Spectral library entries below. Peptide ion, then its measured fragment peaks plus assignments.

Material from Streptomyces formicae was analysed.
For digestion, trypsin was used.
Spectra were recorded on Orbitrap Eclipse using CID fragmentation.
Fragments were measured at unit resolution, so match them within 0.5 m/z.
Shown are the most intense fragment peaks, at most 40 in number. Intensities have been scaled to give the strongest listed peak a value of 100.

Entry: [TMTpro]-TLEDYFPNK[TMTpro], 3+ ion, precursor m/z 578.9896
323.19(8)
331.18(2)
331.71(100) y3++
332.26(17)
357.26(2)
388.27(2)
405.26(16) y4++
405.76(4)
449.75(2)
451.34(12) y1
463.76(16) b5++
464.29(5)
526.32(5)
537.27(37) b6++
537.84(12)
538.74(2)
544.22(2) y6++
548.34(2) y2-NH3
551.27(2)
552.65(2)
557.64(12)
558.08(3)
561.34(6)
562.31(4)
564.33(2)
565.38(11) y2
566.25(3) y2 M+1
566.88(3)
567.48(2)
569.75(4)
570.31(5)
645.42(3) y3-NH3
661.44(2)
662.47(54) y3
663.46(10) y3 M+1
763.47(5) b4
926.50(30) b5
927.46(8) b5 M+1
1073.56(45) b6
1074.57(18) b6 M+1
Certainty: secure, 99%

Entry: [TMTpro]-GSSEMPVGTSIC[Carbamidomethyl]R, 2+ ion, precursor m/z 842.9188
449.30(7) b2
535.30(8) y4
536.35(8) b3
665.39(56) b4
693.37(22) y6
768.43(11) a5
796.39(78) b5
797.47(30) b5 M+1
811.84(8)
820.97(19)
822.05(11)
824.89(23)
828.00(9)
834.04(48) parent-H2O++
872.43(7) y8-NH3
889.51(81) y8
890.52(10) y8 M+1
992.52(29) b7
1020.52(57) y9
1021.44(9) y9 M+1
1049.50(8) b8
1149.57(12) y10
1150.54(13) b9
1236.60(19) y11
1237.58(10)
1323.61(19) y12
1350.67(8) b11
1380.68(12)
1455.68(23)
1510.68(16) b12
1511.70(7) b12 M+1
1523.76(31)
1524.75(89)
1525.72(46)
1526.72(47)
1527.70(83)
1528.69(66)
1529.69(100)
1530.66(68)
1531.67(10)
Certainty: secure, 99%

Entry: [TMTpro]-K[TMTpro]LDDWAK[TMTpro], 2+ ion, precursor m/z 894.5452
451.31(18) y1
669.35(6) b6++
708.49(74) y3
709.42(7) y3 M+1
737.55(19) b1
742.37(8)
756.98(20)
757.33(18)
786.36(7)
794.71(22)
795.14(25)
823.54(45) y4
824.39(42)
824.75(46)
849.55(6)
850.57(11) b2
859.53(45)
860.14(6)
864.98(6)
872.49(6)
876.40(10)
885.52(20) parent-H2O++
938.53(11) y5
965.70(53) b3
1051.65(20) y6
1080.65(100) b4
1081.64(13) b4 M+1
1266.69(12) b5
1337.73(27) b6
1483.87(13)
1558.91(17)
1626.94(16)
1627.94(40)
1628.91(16)
1629.93(22)
1630.60(6)
1630.98(59)
1631.95(46)
1632.97(56)
1633.93(38)
Certainty: secure, 99%

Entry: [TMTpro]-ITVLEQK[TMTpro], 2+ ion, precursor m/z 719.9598
390.31(18) a1
418.27(57) b1
451.33(54) y1
519.28(19) b2
579.39(29) y2
600.39(17) b3-H2O
618.45(59) b3
663.52(16)
666.36(99)
666.86(32)
667.40(19)
684.67(27)
685.20(25)
686.79(14)
697.89(16)
699.21(20)
702.35(20)
708.38(54) y3
710.89(38) parent-H2O++
711.45(34)
731.50(26) b4
821.52(58) y4
860.55(60) b5
861.61(18) b5 M+1
896.47(18)
896.95(50)
897.48(17)
920.55(20) y5
988.62(33) b6
1021.64(100) y6
1022.52(19) y6 M+1
1209.82(28)
1277.75(18)
1278.76(81)
1279.82(26)
1280.77(35)
1281.80(88)
1282.76(72)
1283.80(76)
1284.80(61)
Certainty: secure, 99%

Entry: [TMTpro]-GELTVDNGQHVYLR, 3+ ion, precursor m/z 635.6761
344.21(26) y5++
451.29(100) y3
452.24(42) y3 M+1
485.22(25) y8-NH3++ or y8-H2O++
485.77(23)
493.73(74) y8++
494.38(69)
550.29(45) y4
551.26(33)
565.84(23)
580.28(32)
583.33(36)
601.15(54)
604.37(31) b3
605.34(26)
609.48(32)
615.42(35)
618.33(28)
624.13(61)
624.66(69)
626.93(34)
630.09(48)
654.69(23)
678.31(25)
678.76(26) b10++
679.38(27)
687.40(58) y5
688.42(43)
705.42(46) b4
727.84(32)
728.35(32) b11++
810.02(29)
866.36(41) b13++
873.44(29)
874.91(24)
875.37(26)
875.94(29)
919.50(61) b6
920.49(45) b6 M+1
1101.53(23) y9
Certainty: secure, 99%